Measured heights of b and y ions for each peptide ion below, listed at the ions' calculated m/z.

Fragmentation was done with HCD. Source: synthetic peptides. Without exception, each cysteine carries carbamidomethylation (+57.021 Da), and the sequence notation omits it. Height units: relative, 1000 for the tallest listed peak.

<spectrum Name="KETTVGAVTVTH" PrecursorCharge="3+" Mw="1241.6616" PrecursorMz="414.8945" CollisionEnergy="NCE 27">
<mass_to_charge>129.066 156.077 229.124 257.124 258.145 278.658 280.158 308.669 314.177 342.687 344.187 356.193 359.193 442.745 444.245 457.241 460.240 556.309 559.309 616.330 627.346 684.367 687.367 786.436</mass_to_charge>
<y>23 476 105 543 40 157 16 64 9 9 31 286 46 11 30 1000 280 302 120 395 55 182 650 60</y>
<label>"y(2)^2" "y(1)" "y(4)^2" "y(2)" "b(2)" "y(5)^2" "b(5)^2" "b(6)^2" "y(6)^2" "y(7)^2" "b(7)^2" "y(3)" "b(3)" "y(9)^2" "b(9)^2" "y(4)" "b(4)" "y(5)" "b(5)" "b(6)" "y(6)" "y(7)" "b(7)" "b(8)"</label>
</spectrum>

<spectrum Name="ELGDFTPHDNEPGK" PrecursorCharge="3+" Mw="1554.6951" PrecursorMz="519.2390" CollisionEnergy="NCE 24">
<mass_to_charge>147.113 204.134 243.134 301.187 398.683 415.182 430.230 447.209 497.733 544.273 571.267 628.781 657.291 659.299 663.298 713.833 796.358 893.411 994.459</mass_to_charge>
<y>10 5 46 83 142 2 5 421 303 17 384 120 1000 27 3 32 16 110 6</y>
<label>"y(1)" "y(2)" "b(2)" "y(3)" "y(7)^2" "b(4)" "y(4)" "y(8)^2" "y(9)^2" "y(5)" "y(10)^2" "y(11)^2" "y(12)^2" "y(6)" "b(6)" "y(13)^2" "y(7)" "y(8)" "y(9)"</label>
</spectrum>

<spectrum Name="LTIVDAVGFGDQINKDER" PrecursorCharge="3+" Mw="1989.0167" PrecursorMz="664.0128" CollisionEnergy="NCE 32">
<mass_to_charge>175.119 215.139 304.162 328.223 419.188 451.738 537.762 547.283 611.297 639.807 661.326 689.341 724.860 774.410 782.374 831.908 888.450 902.469 938.974 1017.496 1074.517 1221.586 1278.607 1377.676 1563.740</mass_to_charge>
<y>214 556 831 55 138 54 174 77 231 1000 297 558 471 171 951 860 424 318 139 115 594 189 862 108 73</y>
<label>"y(1)" "b(2)" "y(2)" "b(3)" "y(3)" "y(7)^2" "y(9)^2" "y(4)" "y(10)^2" "y(11)^2" "y(5)" "y(12)^2" "y(13)^2" "y(6)" "y(14)^2" "y(15)^2" "y(16)^2" "y(7)" "y(17)^2" "y(8)" "y(9)" "y(10)" "y(11)" "y(12)" "y(14)"</label>
</spectrum>

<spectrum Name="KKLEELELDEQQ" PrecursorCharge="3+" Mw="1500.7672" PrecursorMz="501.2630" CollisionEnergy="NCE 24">
<mass_to_charge>129.102 147.076 257.197 275.135 370.281 371.229 435.750 492.292 499.324 549.806 614.327 628.366 632.289 678.356 741.451 870.493 983.577 1098.604 1227.647</mass_to_charge>
<y>50 1000 26 45 28 69 185 241 27 791 647 41 13 793 78 86 53 42 30</y>
<label>"b(2)^2" "y(1)" "b(2)" "y(2)" "b(3)" "b(6)^2" "b(7)^2" "b(8)^2" "b(4)" "b(9)^2" "b(10)^2" "b(5)" "y(5)" "b(11)^2" "b(6)" "b(7)" "b(8)" "b(9)" "b(10)"</label>
</spectrum>

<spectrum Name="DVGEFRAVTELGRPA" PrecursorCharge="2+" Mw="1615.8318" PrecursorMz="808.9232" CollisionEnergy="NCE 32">
<mass_to_charge>187.108 215.103 272.124 401.167 513.314 608.844 701.875 704.336 715.873 743.405 751.410 764.399 842.473 874.442 913.510 975.489 1104.532 1217.616</mass_to_charge>
<y>323 42 41 35 130 331 95 39 476 112 1000 57 56 28 137 23 122 34</y>
<label>"y(2)" "b(2)" "b(3)" "b(4)" "y(5)" "y(11)^2" "y(13)^2" "b(6)" "b(13)^2" "y(7)" "y(14)^2" "b(14)^2" "y(8)" "b(8)" "y(9)" "b(9)" "b(10)" "b(11)"</label>
</spectrum>

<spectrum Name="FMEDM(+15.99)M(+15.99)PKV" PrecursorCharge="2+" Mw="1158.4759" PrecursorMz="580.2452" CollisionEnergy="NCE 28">
<mass_to_charge>118.086 246.181 279.116 343.234 408.159 490.269 506.711 637.305 752.332 881.374 1012.415</mass_to_charge>
<y>18 25 262 140 36 28 174 131 248 1000 255</y>
<label>"y(1)" "y(2)" "b(2)" "y(3)" "b(3)" "y(4)" "y(8)^2" "y(5)" "y(6)" "y(7)" "y(8)"</label>
</spectrum>

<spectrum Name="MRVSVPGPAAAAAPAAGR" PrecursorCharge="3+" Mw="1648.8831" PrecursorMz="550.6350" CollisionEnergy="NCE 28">
<mass_to_charge>175.119 236.137 271.656 412.726 448.245 462.257 471.267 474.249 483.763 519.282 542.305 554.800 573.318 613.342 684.379 727.392 755.416 826.453 895.482 966.519 1037.556</mass_to_charge>
<y>164 225 55 306 511 98 1000 63 659 529 609 118 408 694 446 683 272 86 185 99 73</y>
<label>"y(1)" "y(5)^2" "y(6)^2" "b(8)^2" "b(9)^2" "y(11)^2" "y(5)" "b(4)" "b(10)^2" "b(11)^2" "y(6)" "b(12)^2" "b(5)" "y(7)" "y(8)" "b(7)" "y(9)" "y(10)" "b(9)" "b(10)" "b(11)"</label>
</spectrum>